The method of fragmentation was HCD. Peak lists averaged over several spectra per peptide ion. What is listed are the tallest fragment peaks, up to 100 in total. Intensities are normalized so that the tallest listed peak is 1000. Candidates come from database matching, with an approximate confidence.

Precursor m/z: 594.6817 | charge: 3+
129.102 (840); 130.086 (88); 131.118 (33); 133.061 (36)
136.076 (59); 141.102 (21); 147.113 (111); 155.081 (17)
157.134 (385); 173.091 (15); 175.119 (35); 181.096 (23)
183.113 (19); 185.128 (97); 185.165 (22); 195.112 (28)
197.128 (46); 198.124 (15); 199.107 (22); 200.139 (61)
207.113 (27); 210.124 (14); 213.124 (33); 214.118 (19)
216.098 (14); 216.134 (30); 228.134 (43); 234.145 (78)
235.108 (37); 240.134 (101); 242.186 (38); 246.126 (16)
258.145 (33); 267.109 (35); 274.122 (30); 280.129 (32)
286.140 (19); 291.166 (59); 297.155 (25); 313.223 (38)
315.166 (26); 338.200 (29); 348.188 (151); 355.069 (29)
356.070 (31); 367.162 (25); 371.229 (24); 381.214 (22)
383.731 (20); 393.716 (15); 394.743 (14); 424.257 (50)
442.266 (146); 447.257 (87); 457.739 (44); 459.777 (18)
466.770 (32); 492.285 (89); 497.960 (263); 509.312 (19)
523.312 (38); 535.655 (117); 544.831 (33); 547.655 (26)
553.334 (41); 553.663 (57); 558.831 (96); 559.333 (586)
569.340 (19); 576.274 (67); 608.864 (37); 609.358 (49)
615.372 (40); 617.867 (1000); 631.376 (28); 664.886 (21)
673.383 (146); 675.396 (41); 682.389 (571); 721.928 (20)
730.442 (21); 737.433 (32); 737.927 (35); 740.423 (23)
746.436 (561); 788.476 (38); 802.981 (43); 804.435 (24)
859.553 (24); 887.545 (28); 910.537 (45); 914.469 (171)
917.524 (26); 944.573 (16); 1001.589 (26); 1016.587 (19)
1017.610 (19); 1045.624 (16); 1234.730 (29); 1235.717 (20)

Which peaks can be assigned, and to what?
* 129.102 = y1-H2O
* 746.436 = b14 2+
* 157.134 = a2
* 348.188 = y4
* 442.266 = b4
* 147.113 = y1
* 185.128 = b2
* 130.086 = y1-NH3
* 447.257 = y5
* 234.145 = y2
* 291.166 = y3
* 424.257 = b4-H2O
* 313.223 = b3
* 737.927 = b14-NH3 2+
* 213.124 = b4-NH3 2+
* 737.433 = b14-H2O 2+
* 216.134 = y2-H2O
* 371.229 = int(LKE)
* 383.731 = b7 2+
* 214.118 = int(VGG)
* 1016.587 = y10
* 1045.624 = b10-CH4SO

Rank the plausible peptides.
ALKEPARPM[Oxidation]VA[Trimethyl]IVGGSK, probability 0.98

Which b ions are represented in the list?
b2, b3, b4, b7 and b14.

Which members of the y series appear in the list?
y1, y2, y3, y4, y5 and y10.